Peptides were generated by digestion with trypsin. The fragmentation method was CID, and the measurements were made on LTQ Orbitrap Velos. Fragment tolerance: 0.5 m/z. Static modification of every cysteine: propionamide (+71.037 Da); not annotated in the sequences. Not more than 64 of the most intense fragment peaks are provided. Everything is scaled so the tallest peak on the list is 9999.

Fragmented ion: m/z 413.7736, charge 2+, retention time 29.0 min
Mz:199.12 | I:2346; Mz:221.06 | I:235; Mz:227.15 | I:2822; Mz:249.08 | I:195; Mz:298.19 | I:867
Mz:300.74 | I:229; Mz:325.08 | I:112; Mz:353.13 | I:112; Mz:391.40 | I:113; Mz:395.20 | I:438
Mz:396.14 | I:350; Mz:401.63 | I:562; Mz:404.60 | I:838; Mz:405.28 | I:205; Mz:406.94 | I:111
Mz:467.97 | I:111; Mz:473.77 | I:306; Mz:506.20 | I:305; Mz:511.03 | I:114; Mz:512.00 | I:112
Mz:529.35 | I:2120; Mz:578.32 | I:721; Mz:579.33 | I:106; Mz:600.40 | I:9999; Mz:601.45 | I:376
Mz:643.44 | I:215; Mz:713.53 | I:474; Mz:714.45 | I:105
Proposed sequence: LLAPIATK
Estimated confidence: 99%
Molecular formula: C39H71N9O10 | Calculated monoisotopic mass: 825.5324 Da | Precursor mass error: +0.3 ppm | Cleavages seen: 4 of 7 | Neutral mass: 825.533 Da | Order not fixed by the main ion series: I5-K8
Annotated peaks: 600.40: y6 | 227.15: b2 | 199.12: a2 | 529.35: y5 | 298.19: b3 | 404.60: p-H2O++ | 713.53: y7 | 395.20: b4 | 601.45: y6 13C | 300.74: y6++ | 714.45: y7 13C